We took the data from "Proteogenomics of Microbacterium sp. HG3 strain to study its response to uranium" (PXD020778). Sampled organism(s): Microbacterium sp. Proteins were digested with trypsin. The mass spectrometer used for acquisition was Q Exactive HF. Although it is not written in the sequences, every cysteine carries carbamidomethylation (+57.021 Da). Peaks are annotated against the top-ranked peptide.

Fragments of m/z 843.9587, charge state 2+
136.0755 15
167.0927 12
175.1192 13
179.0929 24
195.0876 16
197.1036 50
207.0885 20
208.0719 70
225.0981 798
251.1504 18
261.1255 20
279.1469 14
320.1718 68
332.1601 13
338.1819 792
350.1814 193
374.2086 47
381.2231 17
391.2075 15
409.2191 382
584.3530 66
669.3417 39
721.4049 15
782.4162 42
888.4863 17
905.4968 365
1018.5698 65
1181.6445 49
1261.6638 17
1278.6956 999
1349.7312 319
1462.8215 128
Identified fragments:
ion	m/z
y(11)	1278.6956
b(2)	225.0981
b(3)	338.1819
b(4)	409.2191
y(8)	905.4968
y(12)	1349.7312
y(13)	1462.8215
b(3)-H2O	320.1718
y(5)	584.3530
y(9)	1018.5698
a(2)	197.1036
y(10)	1181.6445
y(3)	374.2086
b(7)	782.4162
b(6)	669.3417
int. PY	261.1255
b(2)-H2O	207.0885
int. HL	251.1504
a(4)	381.2231
y(11)-NH3	1261.6638
b(4)-H2O	391.2075
Y immonium	136.0755
y(6)	721.4049
y(1)	175.1192
int. APY	332.1601
Top hit: SHLAPYLPSHPLAQR - firm, 99%
Elemental formula: C77H119N23O20 | Precursor error: +1.6 ppm | Backbone bonds with an ion: 10 of 14 | Protein match: Glycine dehydrogenase (decarboxylating) (gcvP, A0A4Y4BAK5) | Residues: 731-745 | Observed mass: 1685.903 Da | Order not shown by the fragments: S1-H2, P8-S9, P11-L12, A13-Q14